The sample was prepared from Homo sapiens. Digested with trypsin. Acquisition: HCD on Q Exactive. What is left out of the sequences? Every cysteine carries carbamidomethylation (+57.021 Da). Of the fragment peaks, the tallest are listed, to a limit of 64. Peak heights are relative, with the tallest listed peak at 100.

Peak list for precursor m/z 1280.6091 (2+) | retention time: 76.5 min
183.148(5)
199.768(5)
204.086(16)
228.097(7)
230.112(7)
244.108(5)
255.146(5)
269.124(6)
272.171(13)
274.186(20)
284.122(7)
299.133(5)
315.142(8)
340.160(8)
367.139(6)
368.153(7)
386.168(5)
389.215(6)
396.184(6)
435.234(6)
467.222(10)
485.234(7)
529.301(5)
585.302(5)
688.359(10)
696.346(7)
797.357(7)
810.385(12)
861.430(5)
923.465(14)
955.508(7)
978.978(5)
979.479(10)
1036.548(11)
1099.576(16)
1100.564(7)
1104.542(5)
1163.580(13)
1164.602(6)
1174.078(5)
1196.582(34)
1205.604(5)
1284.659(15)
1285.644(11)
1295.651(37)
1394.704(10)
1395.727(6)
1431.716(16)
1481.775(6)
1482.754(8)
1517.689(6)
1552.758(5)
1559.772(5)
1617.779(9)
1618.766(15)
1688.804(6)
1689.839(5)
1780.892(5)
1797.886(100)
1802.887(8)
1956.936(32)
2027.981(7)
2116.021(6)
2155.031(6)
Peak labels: 244.11 [b2], 269.12 [internal PGN], 274.19 [y2], 299.13 [internal GSGP], 315.14 [b3], 340.16 [internal APGN], 389.22 [y3], 688.36 [y6], 955.51 [y9], 978.98 [y19^2+], 979.48 [y19^2+ iso1], 1099.58 [y11], 1284.66 [y13], 1431.72 [y14], 1617.78 [y15], 1802.89 [y17], 1956.94 [y19], 2027.98 [y20]
Sequences that fit:
  GWAMSAPGNAWFGQGSGPIALDDVR: very high, 99%
Monoisotopic mass: 2559.1965 Da
Intensity explained: 28%
Bond coverage: 13 of 24
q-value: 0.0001
From protein: Scavenger receptor cysteine-rich domain-containing protein DMBT1 (DMBT1, Q9UGM3)
Peptide ends: one end was not made by the enzyme